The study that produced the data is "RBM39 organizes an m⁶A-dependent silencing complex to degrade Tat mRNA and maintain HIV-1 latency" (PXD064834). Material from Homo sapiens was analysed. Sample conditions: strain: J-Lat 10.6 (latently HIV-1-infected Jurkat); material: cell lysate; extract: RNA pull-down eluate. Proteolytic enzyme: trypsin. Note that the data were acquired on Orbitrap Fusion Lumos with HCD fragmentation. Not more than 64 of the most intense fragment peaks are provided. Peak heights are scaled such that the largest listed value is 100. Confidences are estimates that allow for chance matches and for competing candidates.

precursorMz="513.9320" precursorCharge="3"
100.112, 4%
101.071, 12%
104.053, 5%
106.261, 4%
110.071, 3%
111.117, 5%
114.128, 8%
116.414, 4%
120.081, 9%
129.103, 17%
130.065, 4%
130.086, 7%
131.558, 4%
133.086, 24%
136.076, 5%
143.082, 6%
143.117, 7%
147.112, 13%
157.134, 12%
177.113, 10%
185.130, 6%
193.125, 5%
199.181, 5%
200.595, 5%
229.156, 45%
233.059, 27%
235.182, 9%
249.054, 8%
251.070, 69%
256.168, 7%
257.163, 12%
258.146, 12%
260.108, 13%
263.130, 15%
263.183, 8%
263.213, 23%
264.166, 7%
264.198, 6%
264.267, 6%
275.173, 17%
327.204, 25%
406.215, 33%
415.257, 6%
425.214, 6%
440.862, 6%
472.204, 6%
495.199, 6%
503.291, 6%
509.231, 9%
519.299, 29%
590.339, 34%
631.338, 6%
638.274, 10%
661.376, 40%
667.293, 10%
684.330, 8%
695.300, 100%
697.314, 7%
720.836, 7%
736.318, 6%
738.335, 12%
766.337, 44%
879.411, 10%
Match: VGQLSEGAIAAIMQK plus an aluminium ion in place of three protons (+23.958 Da), site not determined
Confidence: 90%
Protein's organism: Homo sapiens
Labelled peaks: y1+ at 147.112, y2+ at 275.173, y3+ at 406.215, y4+ at 519.299, y5+ at 590.339, y6+ at 661.376, b6+ at 638.274, b7+ at 695.300, b8+ at 766.337, b9+ at 879.411, y1-NH3+ at 130.086, y2-NH3+ at 258.146, a2+ at 129.103, a3+ at 257.163, int(AA) at 143.082, int(AI-CO) at 157.134, int(AI) at 185.130, int(AIA) at 256.168, int(MQ) at 260.108, int(AIAA) at 327.204, Imm-Q at 101.071, Imm-M at 104.053